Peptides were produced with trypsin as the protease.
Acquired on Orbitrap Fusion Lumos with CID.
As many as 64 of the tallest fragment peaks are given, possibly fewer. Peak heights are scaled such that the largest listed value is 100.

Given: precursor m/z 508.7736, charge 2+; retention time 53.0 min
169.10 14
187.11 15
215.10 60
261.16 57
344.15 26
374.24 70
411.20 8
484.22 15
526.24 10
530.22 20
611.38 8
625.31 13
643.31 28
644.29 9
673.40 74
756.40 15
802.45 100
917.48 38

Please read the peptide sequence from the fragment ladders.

The precursor is at m/z 508.7736, its charge is 2+, and its neutral mass is 1015.533 Da.

We read the y series from the C-terminus, starting from water plus a proton (19.018):
y2 261.16: +242.14 = possibly E + L/I, or K + N
y3 374.24: +113.08 = L/I
y5 673.40: +299.16 = possibly L/I + W
y6 802.45: +129.05 = E
y7 917.48: +115.03 = D
Subtract the last y ion from the whole peptide (MH+): 99.06 = V

The b ions, taken from the N-terminus, build up from a proton (1.007):
b2 215.10: +214.09 = possibly D + V
b3 344.15: +129.05 = E
b4 530.22: +186.07 = W
b5 643.31: +113.09 = L/I
b6 756.40: +113.09 = L/I
Mass difference, last b ion to MH+ minus H2O: 242.13 = possibly E + L/I, or K + N

From these steps alone: VDEWLL(242.14 Da). Leu and Ile weigh the same, so both are written L.

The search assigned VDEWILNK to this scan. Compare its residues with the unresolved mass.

Gap 242.14 -> NK (242.138)
The whole peptide comes to 1015.534 Da, against 1015.533 measured.

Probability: 0.99
Fragment ions: {"187.11": "a2", "215.10": "b2", "261.16": "y2", "344.15": "b3", "374.24": "y3", "530.22": "b4", "643.31": "b5", "673.40": "y5", "756.40": "b6", "802.45": "y6", "917.48": "y7"}